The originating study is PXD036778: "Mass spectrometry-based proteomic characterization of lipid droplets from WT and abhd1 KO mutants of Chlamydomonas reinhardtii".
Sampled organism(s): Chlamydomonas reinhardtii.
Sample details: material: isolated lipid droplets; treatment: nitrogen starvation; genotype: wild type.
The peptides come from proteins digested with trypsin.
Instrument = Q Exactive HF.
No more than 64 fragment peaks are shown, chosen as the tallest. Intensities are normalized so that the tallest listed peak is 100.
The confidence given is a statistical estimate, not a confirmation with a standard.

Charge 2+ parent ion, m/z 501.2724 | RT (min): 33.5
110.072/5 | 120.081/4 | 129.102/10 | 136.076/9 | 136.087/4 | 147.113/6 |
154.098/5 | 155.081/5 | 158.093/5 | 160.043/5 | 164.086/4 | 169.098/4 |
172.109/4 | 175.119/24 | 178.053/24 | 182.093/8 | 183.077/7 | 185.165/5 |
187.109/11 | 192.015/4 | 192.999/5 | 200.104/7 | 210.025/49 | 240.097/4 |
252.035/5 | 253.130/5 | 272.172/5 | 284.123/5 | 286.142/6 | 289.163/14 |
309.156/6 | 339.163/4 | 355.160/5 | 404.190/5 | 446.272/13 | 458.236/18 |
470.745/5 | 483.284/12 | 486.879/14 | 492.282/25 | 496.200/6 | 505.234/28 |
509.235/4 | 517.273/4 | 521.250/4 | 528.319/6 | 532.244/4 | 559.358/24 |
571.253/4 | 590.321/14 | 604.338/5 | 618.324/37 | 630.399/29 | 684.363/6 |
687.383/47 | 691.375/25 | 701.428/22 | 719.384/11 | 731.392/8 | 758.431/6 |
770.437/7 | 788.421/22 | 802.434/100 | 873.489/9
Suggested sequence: QAALLGEGSR - 99%
Molecular formula: C41H72N14O15 | Backbone bonds with an ion: 6 of 9 | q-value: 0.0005 | Protein's organism: Chlamydomonas reinhardtii
Labelled peaks: 158.093 is y1-NH3 | 172.109 is a2 | 175.119 is y1 | 182.093 is b2-H2O | 183.077 is b2-NH3 | 200.104 is b2 | 253.130 is b3-H2O | 505.234 is y5 | 618.324 is y6 | 731.392 is y7 | 802.434 is y8 | 873.489 is y9